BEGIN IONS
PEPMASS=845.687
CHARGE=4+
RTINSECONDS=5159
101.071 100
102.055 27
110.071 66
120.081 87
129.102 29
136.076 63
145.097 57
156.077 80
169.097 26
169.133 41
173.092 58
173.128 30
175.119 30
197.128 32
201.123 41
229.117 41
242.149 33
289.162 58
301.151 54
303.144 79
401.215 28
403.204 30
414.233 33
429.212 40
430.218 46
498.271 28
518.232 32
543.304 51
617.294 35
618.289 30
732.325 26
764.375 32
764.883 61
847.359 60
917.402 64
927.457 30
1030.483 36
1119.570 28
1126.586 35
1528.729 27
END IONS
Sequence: TAQLIEALHAAPEEHKIPPGFVLANDVDNNR - probable
Explained intensity: 49%; Protein match: tRNA (cytosine(34)-C(5))-methyltransferase (Nsun2, Q9W4M9); Protein positions: 191-221; Taxon: Drosophila melanogaster; Residues the ladder does not order: T1-A2, I5-I17, P18-V22, A24-N25
Peak labels:
101.071 → imm Q
102.055 → imm E
110.071 → imm H
120.081 → imm F
145.097 → a2
173.092 → b2
175.119 → y1
289.162 → y2
301.151 → b3
401.215 → internal-PGFV
403.204 → y3
414.233 → b4
498.271 → internal-PPGFV
518.232 → y4
617.294 → y5
732.325 → y6
764.375 → y14^2
917.402 → y8
1030.483 → y9

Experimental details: The material is from Drosophila melanogaster. Digestion protease: trypsin. MS/MS on Q Exactive, fragmentation by HCD.